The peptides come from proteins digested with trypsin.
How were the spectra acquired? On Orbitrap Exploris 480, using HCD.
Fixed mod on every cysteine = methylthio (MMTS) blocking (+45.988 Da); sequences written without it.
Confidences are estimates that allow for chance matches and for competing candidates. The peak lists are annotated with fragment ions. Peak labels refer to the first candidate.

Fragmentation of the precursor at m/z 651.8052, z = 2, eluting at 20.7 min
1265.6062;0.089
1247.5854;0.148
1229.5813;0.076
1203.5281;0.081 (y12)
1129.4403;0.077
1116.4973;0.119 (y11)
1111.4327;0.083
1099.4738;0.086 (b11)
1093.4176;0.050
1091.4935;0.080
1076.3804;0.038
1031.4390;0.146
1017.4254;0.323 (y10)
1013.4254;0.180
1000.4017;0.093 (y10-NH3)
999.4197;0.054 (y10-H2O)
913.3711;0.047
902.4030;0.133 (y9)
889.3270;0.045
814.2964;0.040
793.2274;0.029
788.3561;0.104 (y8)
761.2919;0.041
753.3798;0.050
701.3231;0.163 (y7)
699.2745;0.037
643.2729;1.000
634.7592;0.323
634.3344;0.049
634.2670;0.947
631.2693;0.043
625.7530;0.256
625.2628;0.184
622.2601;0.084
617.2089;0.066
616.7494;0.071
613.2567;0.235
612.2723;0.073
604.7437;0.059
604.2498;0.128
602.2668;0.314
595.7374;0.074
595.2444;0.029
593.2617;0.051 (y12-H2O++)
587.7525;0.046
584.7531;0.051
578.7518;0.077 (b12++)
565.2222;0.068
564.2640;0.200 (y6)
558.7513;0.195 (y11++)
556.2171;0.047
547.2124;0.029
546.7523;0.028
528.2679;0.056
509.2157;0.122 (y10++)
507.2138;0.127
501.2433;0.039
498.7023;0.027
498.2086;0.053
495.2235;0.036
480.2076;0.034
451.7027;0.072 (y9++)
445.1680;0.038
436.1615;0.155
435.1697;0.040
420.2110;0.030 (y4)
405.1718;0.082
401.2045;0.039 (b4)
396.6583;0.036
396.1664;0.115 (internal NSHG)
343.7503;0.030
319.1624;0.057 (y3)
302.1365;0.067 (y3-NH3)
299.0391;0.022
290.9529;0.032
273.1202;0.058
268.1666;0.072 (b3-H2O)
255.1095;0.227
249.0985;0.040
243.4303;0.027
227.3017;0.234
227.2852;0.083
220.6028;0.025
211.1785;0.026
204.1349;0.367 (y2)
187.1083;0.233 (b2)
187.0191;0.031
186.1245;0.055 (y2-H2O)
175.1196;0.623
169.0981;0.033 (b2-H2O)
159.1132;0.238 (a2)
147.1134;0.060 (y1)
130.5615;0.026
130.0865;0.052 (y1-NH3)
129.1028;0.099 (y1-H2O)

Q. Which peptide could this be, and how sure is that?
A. VSVDNSHGSTDGK (confidence 0.90)

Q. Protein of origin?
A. (thale cress) hypothetical protein (AT9943_LOCUS9821, A0A7G2EET5), residues 230 to 242; the same sequence is also encoded elsewhere (other genes: 5).